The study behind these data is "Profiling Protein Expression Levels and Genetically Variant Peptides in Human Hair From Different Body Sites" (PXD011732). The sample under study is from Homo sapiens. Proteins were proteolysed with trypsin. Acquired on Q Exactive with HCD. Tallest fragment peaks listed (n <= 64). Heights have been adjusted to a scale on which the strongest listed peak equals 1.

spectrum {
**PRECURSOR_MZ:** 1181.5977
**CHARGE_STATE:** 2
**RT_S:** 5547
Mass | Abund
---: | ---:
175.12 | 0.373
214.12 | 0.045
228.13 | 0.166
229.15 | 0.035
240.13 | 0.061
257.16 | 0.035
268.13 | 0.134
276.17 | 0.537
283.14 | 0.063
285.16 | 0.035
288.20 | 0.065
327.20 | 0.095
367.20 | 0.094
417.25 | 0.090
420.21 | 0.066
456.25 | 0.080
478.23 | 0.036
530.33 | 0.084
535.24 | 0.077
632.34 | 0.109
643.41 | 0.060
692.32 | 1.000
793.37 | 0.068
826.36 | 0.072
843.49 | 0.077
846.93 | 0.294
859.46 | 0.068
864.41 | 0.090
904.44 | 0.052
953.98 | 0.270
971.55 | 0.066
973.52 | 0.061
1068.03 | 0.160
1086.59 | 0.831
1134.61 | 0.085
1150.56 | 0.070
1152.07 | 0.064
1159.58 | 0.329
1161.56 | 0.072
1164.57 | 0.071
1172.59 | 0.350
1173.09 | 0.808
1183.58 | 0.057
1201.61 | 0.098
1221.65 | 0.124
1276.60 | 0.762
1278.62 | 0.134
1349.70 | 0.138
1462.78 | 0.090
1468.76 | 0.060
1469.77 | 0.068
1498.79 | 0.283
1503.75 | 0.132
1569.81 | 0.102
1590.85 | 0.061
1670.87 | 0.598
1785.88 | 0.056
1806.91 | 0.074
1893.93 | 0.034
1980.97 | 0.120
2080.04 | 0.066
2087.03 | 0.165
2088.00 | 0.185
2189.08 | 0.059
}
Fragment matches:
* 175.12 = y1
* 214.12 = NV internal
* 228.13 = b2
* 276.17 = y2
* 327.20 = b3
* 456.25 = VLNE internal
* 478.23 = b4
* 632.34 = y5
* 692.32 = b6
* 793.37 = b7
* 859.46 = y7
* 864.41 = b8
* 973.52 = y8
* 1068.03 = y19^2
* 1086.59 = y9
* 1161.56 = b11
* 1172.59 = parent-18^2
* 1173.09 = parent-17^2
* 1201.61 = y10
* 1276.60 = b12
* 1498.79 = y13
* 1503.75 = b14
* 1569.81 = y14
* 1670.87 = y15
* 1785.88 = y16
* 2087.03 = b19
Potential peptides:
#1 LNVEVDTAPTVDLNQVLNETR + a sodium ion in place of a proton (+21.982 Da) (site open), strong, 90%
Organism: Homo sapiens
Neutral mass: 2361.181 Da